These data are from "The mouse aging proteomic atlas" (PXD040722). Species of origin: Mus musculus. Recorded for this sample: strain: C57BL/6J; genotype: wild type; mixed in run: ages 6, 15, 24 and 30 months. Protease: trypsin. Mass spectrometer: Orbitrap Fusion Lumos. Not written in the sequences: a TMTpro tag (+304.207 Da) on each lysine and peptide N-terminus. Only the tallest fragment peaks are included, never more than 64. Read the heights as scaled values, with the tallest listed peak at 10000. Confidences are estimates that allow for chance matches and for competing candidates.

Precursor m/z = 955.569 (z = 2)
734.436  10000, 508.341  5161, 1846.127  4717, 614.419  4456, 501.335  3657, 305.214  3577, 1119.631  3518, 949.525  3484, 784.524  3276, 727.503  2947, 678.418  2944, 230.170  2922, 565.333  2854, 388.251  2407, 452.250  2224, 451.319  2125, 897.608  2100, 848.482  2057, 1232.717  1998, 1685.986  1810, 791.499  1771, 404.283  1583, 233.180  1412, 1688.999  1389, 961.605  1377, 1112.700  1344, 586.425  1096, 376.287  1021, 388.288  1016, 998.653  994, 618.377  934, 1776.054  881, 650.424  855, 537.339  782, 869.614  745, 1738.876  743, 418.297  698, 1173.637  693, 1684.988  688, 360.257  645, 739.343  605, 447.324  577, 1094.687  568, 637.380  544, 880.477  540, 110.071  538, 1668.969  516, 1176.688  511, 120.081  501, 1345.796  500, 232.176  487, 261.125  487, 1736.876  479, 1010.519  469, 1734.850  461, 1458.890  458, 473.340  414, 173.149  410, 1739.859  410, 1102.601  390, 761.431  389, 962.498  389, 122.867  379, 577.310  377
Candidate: M(ox)LILGITNPEGK
Match probability: 99%
Not ruled out: nothing close
Modified residues: oxidation on M1
Elemental formula: C73[13C]14H150N16[15N]4O24S
Calculated monoisotopic mass: 1909.1204 Da
Cleavages seen: 10 of 11
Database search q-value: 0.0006
Source protein: Phosphoenolpyruvate carboxykinase, cytosolic [GTP] (Pck1, Q9Z2V4)
Protein's organism: Mus musculus
Observed mass: 1909.123 Da
Peptide ends: one end was not made by the enzyme
Fragment assignments: 451.319 -> y1 | 508.341 -> y2 | 637.380 -> y3 | 734.436 -> y4 | 848.482 -> y5 | 949.525 -> y6 | 1119.631 -> y8 | 1232.717 -> y9 | 1345.796 -> y10 | 1458.890 -> y11 | 452.250 -> b1 | 565.333 -> b2 | 678.418 -> b3 | 791.499 -> b4 | 961.605 -> b6 | 1176.688 -> b8 | 1102.601 -> y8-NH3 | 501.335 -> b2-CH4SO | 614.419 -> b3-CH4SO | 727.503 -> b4-CH4SO | 784.524 -> b5-CH4SO | 897.608 -> b6-CH4SO | 998.653 -> b7-CH4SO | 1112.700 -> b8-CH4SO | 537.339 -> a2 | 650.424 -> a3 | 305.214 -> tag ion